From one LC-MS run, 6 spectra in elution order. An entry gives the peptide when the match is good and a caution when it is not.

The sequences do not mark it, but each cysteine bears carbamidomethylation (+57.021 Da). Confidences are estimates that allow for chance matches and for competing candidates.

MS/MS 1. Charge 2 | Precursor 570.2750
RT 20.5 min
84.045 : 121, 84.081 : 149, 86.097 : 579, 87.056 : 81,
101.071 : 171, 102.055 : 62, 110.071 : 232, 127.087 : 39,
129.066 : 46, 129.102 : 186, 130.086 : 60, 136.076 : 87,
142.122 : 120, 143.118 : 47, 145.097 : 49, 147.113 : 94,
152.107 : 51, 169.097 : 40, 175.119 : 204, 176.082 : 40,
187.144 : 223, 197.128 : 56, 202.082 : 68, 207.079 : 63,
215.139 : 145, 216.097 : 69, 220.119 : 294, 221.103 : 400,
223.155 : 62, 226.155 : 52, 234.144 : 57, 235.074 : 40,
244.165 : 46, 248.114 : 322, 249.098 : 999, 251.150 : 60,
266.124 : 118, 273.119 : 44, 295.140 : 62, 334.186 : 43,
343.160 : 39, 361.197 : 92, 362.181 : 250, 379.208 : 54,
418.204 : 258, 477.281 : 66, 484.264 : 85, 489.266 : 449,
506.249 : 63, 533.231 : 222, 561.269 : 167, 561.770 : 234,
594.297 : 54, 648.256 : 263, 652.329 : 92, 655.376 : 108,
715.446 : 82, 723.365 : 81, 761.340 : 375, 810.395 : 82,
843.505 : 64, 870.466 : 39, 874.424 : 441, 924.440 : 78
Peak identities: 175.119 is y1 +R, 418.204 is y3 +NE, 533.231 is y4 +D, 648.256 is y5 +D, 761.340 is y6 +L, 874.424 is y7 +L, 506.249 is y8++ +H, 266.124 is b2 +QH, 379.208 is b3 +L, 248.114 is b2-H2O, 249.098 is b2-NH3, 361.197 is b3-H2O, 362.181 is b3-NH3, 101.071 is a1, 561.269 is prec-H2O++, 223.155 is int(HL-CO), 251.150 is int(HL), 84.045 is imm. E-H2O, 86.097 is imm. L/I, 87.056 is imm. N, 102.055 is imm. E, 110.071 is imm. H
Sequences that fit:
1) QHLLDDNER: 99%
PTMs: none | Observed mass: 1138.535 Da
Probably co-isolated: LTNSAYPSASK, 2+, precursor 569.79. Ions: 147.113 is y1, 215.139 is b2, 234.144 is y2, 489.266 is y5, 652.329 is y6, 723.365 is y7, 810.395 is y8, 924.440 is y9

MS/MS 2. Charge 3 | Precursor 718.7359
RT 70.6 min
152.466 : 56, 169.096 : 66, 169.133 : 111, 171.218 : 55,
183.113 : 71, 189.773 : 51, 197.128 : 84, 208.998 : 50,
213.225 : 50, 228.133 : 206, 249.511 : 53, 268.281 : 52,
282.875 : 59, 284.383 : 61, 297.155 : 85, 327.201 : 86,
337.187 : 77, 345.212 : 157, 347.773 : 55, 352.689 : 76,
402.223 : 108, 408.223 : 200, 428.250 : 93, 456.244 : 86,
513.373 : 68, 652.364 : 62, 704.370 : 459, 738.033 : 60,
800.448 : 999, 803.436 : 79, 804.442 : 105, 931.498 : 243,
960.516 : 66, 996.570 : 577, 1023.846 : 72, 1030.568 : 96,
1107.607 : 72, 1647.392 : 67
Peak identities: 345.212 is y3 +PTK, 800.448 is y8, 996.570 is y10 +PV, 169.096 is b2 +AP, 337.187 is b4 +AP, 408.223 is b5 +A, 704.370 is b8 +PAQ, 803.436 is b9 +V, 931.498 is b10 +Q, 1030.568 is b11 +V, 327.201 is y3-H2O, 428.250 is y4-H2O, 1107.607 is y11-NH3, 169.133 is int(PV-CO), 197.128 is int(PV), 228.133 is int(QV), 297.155 is int(PAQ), 456.244 is int(PGSIT)
Sequences that fit:
1) APAPAPAQVQVQPVPGSITPTK: 90%
PTMs: none | Observed mass: 2153.186 Da

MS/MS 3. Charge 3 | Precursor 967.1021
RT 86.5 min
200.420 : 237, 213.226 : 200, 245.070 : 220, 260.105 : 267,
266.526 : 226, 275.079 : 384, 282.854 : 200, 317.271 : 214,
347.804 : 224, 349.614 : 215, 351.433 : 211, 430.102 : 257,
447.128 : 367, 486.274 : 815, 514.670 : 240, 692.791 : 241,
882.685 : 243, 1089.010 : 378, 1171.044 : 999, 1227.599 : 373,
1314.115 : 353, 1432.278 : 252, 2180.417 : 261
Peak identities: 486.274 is y8++, 1089.010 is y19++, 275.079 is b2 +NC, 447.128 is b4 +GD, 430.102 is b4-NH3
Sequences that fit:
1) NCGDIYCNSCSGNELALPSYPRPVR: 60%
Observed mass: 2898.284 Da

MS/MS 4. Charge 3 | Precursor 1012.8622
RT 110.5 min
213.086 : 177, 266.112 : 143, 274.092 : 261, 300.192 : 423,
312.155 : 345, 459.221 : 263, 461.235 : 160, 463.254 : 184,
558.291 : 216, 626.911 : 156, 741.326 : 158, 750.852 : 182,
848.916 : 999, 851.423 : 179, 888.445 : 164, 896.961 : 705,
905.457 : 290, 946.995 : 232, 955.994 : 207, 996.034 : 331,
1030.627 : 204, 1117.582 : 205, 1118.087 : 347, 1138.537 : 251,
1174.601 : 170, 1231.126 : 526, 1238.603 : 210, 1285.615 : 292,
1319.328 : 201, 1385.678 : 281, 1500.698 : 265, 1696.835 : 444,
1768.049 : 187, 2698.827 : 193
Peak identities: 1030.627 is y9, 896.961 is y16++, 996.034 is y18++ +VV, 1231.126 is y22++, 300.192 is b3 +SLV, 463.254 is b4 +Y, 888.445 is y16-NH3++
Sequences that fit:
1) SLVYINNNQVVPAYSNDDLRITTTGIR: 60%
Observed mass: 3035.565 Da

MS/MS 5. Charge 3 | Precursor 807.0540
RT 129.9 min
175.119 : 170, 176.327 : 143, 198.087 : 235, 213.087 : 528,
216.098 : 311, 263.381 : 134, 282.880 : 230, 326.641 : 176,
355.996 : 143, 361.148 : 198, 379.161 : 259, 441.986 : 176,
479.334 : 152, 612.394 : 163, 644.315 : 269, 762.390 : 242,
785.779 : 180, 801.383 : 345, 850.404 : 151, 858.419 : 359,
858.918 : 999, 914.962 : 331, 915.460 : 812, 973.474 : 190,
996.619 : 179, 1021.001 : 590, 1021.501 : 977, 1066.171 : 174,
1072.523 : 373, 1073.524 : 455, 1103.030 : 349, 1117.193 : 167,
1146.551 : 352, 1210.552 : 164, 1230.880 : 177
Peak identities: 175.119 is y1 +R, 762.390 is y6, 1072.523 is y8 +YF, 858.419 is y13++, 914.962 is y14++ +L, 1021.001 is y16++ +PD, 216.098 is b2 +QS, 379.161 is b3 +Y, 801.383 is b7, 198.087 is b2-H2O, 361.148 is b3-H2O, 644.315 is int(PQRFD), 1021.501 is y16++ iso1, 1073.524 is y8 iso1
Sequences that fit:
1) QSYPDLPQRFDYFSQVLCR: 90%
PTMs: only the fixed ones | Observed mass: 2418.140 Da

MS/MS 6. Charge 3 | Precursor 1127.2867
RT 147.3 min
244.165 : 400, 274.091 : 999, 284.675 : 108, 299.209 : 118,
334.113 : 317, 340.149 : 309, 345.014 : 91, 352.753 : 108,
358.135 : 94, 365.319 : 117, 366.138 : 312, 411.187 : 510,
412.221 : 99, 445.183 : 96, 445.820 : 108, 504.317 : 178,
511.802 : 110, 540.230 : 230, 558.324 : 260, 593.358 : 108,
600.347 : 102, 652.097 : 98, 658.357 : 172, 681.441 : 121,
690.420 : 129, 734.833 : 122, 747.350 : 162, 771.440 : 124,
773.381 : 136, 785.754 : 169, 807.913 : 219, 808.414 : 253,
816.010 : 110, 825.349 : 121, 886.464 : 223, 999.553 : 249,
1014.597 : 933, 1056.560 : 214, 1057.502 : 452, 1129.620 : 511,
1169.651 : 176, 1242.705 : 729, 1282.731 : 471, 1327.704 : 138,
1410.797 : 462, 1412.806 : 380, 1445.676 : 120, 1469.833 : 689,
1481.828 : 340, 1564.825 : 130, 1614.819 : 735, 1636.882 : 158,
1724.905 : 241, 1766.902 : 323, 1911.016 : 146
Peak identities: 244.165 is y2 +PK, 504.317 is y4 +FL, 690.420 is y6 +SV, 1014.597 is y9 +PNL, 1129.620 is y10 +D, 1242.705 is y11 +L, 1412.806 is y13 +GI, 1469.833 is y14 +G, 1056.560 is b10, 1169.651 is b11 +L, 1282.731 is b12 +L, 1410.797 is b13 +Q, 1481.828 is b14 +A, 1724.905 is b16 +QD, 1911.016 is b18 +SV, 412.221 is int(PNLS), 658.357 is int(PNLSVF)
Sequences that fit:
1) GLIDETTGLRLLQAQDSVGGILDPNLSVFLPK: 90%
PTMs: none | Observed mass: 3378.838 Da

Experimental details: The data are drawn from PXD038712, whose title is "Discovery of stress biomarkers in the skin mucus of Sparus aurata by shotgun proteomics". Sample species: Sparus aurata. The sample: material: skin mucus; treatment: hypoxia. Enzymatic digestion was performed using trypsin. Run on Q Exactive.